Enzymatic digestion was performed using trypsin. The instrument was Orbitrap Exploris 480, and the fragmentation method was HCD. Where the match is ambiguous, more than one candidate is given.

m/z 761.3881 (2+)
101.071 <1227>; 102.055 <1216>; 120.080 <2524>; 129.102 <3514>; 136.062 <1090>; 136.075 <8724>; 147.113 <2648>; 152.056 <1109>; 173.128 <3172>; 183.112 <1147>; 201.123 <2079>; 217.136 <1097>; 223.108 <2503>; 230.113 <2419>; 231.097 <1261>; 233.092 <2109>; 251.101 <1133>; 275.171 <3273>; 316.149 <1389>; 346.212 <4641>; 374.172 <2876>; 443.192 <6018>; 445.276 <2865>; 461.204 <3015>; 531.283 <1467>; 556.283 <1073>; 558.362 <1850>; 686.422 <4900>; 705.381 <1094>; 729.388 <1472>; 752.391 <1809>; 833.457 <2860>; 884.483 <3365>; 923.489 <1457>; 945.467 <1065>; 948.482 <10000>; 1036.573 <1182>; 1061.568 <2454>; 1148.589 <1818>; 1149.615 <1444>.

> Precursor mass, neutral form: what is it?
1520.762 Da, found by subtracting 1.00728 from the m/z and multiplying the difference by 2.

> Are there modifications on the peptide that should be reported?
Yes - cyclisation to pyroglutamate on the N-terminus and oxidation on M7.

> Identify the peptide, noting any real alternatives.
[Gln->pyro-Glu]-QVYSLDM[Oxidation]GALVAGAK
Estimated confidence: very strong

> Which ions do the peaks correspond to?
| m/z | ion |
|---|---|
| 948.482 | y10 |
| 136.075 | Y immonium |
| 443.192 | b4-18 |
| 686.422 | y8 |
| 346.212 | y4 |
| 129.102 | y1-18 |
| 884.483 | y10-64 |
| 275.171 | y3 |
| 461.204 | b4 |
| 374.172 | b3 |
| 445.276 | y5 |
| 833.457 | y9 |
| 147.113 | y1 |
| 223.108 | internal YS-28 |
| 1061.568 | y11 |
| 233.092 | internal YS-18 |
| 201.123 | y2-17 |
| 558.362 | y6 |
| 1148.589 | y12 |
| 752.391 | parent-18^2+ |
| 729.388 | parent-64^2+ |
| 531.283 | y11^2+ |
| 316.149 | internal SLD |
| 101.071 | Q immonium |
| 183.112 | a2 |
| 251.101 | internal YS |
| 556.283 | b5-18 |